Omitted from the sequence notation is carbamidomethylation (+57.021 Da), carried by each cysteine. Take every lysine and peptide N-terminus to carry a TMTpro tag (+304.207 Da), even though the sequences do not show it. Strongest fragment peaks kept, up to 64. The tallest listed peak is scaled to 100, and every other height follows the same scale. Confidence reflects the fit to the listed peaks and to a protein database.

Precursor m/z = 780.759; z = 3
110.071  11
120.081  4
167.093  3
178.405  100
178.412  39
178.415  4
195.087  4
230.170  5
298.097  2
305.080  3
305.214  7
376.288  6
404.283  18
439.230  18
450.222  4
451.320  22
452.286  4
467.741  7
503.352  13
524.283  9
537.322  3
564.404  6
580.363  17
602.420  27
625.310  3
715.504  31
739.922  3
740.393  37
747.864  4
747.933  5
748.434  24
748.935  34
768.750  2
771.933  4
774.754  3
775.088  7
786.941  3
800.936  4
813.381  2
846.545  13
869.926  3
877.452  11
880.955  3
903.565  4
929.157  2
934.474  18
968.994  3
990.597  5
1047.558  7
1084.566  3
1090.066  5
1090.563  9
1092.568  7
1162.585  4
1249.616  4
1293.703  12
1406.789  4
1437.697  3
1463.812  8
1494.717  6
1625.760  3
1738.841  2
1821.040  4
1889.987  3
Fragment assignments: 740.393 -> y3 | 715.504 -> b4 | 602.420 -> b3 | 451.320 -> y1 | 404.283 -> b1 | 934.474 -> y5 | 439.230 -> y4 2+ | 580.363 -> y2 | 503.352 -> b2 | 846.545 -> b5 | 1293.703 -> b10 | 877.452 -> y4 | 110.071 -> imm(H) | 524.283 -> y6 2+ | 1463.812 -> b12 | 775.088 -> p-NH3 3+ | 1047.558 -> y6 | 467.741 -> y5 2+ | 305.214 -> whole tag | 1494.717 -> y11 | 376.288 -> a1 | 990.597 -> b7 | 903.565 -> b6 | 1249.616 -> y8 | 1162.585 -> y7 | 800.936 -> b13 2+ | 195.087 -> int. GH | 1406.789 -> b11 | 747.864 -> y11 2+ | 774.754 -> p-H2O 3+ | 1625.760 -> y12 | 968.994 -> y15 2+ | 869.926 -> y13 2+ | 880.955 -> b14 2+ | 625.310 -> y8 2+ | 167.093 -> int. GH-CO | 1437.697 -> y10 | 813.381 -> y12 2+ | 1738.841 -> y13 | 298.097 -> int. HC
Putative peptide: VVVLMGSTSDLGHCEK, probability 99%
Modified residues: only the fixed ones; Source protein: Bifunctional phosphoribosylaminoimidazole carboxylase/phosphoribosylaminoimidazole succinocarboxamide synthetase (PAICS, P22234); Taxon: Homo sapiens; Neutral mass: 2339.255 Da; Residues the ladder does not order: none

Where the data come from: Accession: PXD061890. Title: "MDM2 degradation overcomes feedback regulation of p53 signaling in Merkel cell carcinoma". This one is from Homo sapiens. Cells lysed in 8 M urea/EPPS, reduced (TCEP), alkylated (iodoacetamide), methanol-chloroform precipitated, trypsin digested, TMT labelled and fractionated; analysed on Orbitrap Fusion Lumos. Proteolysis: trypsin. Fragmentation by HCD; spectra measured on Orbitrap Fusion Lumos.